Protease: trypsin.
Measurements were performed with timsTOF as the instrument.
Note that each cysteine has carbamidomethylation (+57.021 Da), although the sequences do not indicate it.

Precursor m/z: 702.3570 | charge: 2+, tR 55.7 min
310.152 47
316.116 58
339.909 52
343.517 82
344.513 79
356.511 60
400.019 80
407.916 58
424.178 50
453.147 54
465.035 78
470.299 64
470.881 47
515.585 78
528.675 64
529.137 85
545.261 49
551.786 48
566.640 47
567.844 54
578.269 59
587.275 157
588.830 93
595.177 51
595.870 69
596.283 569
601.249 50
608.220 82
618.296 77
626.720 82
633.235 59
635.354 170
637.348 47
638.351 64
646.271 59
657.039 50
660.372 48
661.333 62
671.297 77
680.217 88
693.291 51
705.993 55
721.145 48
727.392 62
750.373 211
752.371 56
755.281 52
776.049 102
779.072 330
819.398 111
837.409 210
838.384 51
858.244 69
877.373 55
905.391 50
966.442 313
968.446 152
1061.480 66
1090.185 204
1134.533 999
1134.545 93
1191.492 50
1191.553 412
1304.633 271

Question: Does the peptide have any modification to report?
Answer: No, none to report.

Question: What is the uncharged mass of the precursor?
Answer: Neutral mass = 2 × (m/z − 1.00728) = 1402.699 Da.

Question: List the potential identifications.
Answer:
  VLGPAESDEFLAR: 0.99

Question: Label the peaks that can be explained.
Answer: y5 at 635.35, y6 at 750.37, y7 at 837.41, y8 at 966.44, y10 at 1134.55, y11 at 1191.55, y11++ at 596.28, y12 at 1304.63, y7-H2O at 819.40, y11-H2O++ at 587.28